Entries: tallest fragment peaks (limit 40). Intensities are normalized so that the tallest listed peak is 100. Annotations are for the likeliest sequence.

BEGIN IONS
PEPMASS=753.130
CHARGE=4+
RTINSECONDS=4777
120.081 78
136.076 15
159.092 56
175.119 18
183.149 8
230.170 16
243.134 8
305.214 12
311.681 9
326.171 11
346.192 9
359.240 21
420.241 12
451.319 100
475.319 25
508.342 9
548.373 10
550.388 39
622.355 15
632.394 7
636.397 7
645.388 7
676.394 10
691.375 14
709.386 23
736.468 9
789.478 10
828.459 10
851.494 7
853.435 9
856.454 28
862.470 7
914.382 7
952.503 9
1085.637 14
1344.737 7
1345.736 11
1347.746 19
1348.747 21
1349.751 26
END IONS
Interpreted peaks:
451.319 y1
550.388 y2
736.468 y3
851.494 y4
475.319 b2
622.355 b3
709.386 b4
856.454 b5
645.388 b4-CH4SO
691.375 b4-H2O
828.459 a5
243.134 int(IE)
326.171 int(PLD)
120.081 immonium F
159.092 immonium W
305.214 whole tag
Rank 1: (+304.21)-GLM(+15.99)SFPLDGNNSTDFIEDWVK(+304.21) [90%]
Mods: a TMTpro tag on the N-terminus, oxidation on M3 and a TMTpro tag on K21
Chemical formula: C123[13C]14H207N27[15N]4O42S
Explained intensity: 60%
Bonds covered: 8 of 20
Residues whose order the peaks leave open: G1-L2, P6-E17

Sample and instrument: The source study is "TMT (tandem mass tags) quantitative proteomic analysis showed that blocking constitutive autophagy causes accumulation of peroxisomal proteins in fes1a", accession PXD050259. The biological source of the sample is Arabidopsis thaliana. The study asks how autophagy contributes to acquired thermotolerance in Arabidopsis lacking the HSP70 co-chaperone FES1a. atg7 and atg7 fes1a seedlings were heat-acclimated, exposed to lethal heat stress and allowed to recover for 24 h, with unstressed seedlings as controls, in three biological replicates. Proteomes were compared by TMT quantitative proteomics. The sample: material: seedlings; medium: MS solid medium. The enzyme used for digestion was trypsin. Fragmentation by HCD; spectra measured on Q Exactive HF.